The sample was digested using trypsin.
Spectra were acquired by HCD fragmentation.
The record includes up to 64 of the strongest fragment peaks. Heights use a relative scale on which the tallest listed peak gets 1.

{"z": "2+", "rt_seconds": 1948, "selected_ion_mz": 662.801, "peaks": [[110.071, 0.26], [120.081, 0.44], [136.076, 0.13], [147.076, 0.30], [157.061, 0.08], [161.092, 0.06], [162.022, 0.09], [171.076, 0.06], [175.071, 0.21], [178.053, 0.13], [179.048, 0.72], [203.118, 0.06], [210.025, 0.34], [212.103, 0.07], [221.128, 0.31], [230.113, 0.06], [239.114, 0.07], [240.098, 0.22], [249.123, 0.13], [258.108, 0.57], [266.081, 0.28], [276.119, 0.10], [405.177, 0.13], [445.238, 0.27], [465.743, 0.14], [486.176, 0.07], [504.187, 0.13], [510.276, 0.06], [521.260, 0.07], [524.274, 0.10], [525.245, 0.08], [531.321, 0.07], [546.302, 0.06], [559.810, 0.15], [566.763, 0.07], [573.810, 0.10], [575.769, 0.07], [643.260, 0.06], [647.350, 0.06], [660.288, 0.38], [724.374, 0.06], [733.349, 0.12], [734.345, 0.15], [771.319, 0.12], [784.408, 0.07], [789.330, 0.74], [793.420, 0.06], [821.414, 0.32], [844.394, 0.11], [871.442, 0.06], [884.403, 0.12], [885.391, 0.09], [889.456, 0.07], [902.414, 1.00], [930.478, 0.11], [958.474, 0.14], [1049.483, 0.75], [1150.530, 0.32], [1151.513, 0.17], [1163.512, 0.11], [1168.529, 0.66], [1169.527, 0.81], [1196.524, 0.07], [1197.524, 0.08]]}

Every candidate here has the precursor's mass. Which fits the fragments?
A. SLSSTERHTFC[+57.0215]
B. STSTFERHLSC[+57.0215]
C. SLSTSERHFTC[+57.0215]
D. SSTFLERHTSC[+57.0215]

D, i.e. SSTFLERHTSC[+57.0215]. Matching the b and y ions to the spectrum gives 1 for A, 5 for B, 1 for C and 14 for D.

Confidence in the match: 0.99
Explained peaks:
902.414 y7
1049.483 y8
789.330 y6
179.048 y1
258.108 b3-H2O
120.081 imm(F)
660.288 y5
1150.530 y9
821.414 b7
221.128 TF-CO internal
147.076 a2
266.081 y2
110.071 imm(H)
175.071 b2
958.474 b8
405.177 b4-H2O
504.187 y4
249.123 TF internal
884.403 y7-H2O
771.319 y6-H2O
930.478 a8
276.119 b3
885.391 y7-NH3
157.061 b2-H2O
525.245 y8++
486.176 y4-H2O
521.260 b9-H2O++
575.769 y9++
239.114 HT internal
566.763 y9-H2O++
546.302 FLER internal
793.420 a7
643.260 y5-NH3